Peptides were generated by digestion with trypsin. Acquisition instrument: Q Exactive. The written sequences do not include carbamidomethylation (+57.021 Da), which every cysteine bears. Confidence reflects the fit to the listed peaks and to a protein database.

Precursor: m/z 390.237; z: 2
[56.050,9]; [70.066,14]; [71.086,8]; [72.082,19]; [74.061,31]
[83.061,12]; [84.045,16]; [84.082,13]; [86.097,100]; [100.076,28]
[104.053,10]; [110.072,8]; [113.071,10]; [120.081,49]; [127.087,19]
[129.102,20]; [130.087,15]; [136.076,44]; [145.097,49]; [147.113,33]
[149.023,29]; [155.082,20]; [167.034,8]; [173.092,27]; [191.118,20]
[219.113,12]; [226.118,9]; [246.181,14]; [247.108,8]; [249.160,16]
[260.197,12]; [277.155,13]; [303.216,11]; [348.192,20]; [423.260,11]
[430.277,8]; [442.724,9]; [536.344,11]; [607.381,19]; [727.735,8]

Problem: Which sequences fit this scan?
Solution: ATALYIK, almost certain, 99%

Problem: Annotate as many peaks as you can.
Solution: y1 at 147.113; y2 at 260.197; y3 at 423.260; y4 at 536.344; y5 at 607.381; b2 at 173.092; y1-H2O at 129.102; y1-NH3 at 130.087; b2-H2O at 155.082; b3-H2O at 226.118; a2 at 145.097; int. LY-CO at 249.160; int. LY at 277.155; int. ALY at 348.192; immonium T at 74.061; immonium K-NH3 at 84.082; immonium L/I at 86.097; immonium Y at 136.076

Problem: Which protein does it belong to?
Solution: Zgc:85777 (zgc:85777, A0A8P4FYT5), residues 353 to 359.

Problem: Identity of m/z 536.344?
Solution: Ion y4 is the peak at m/z 536.344: the last 4 residues (LYIK), charge 1+.

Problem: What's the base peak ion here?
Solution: You are looking at immonium L/I at m/z 86.097, which corresponds to the immonium ion of leucine or isoleucine.

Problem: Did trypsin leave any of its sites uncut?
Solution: There are none.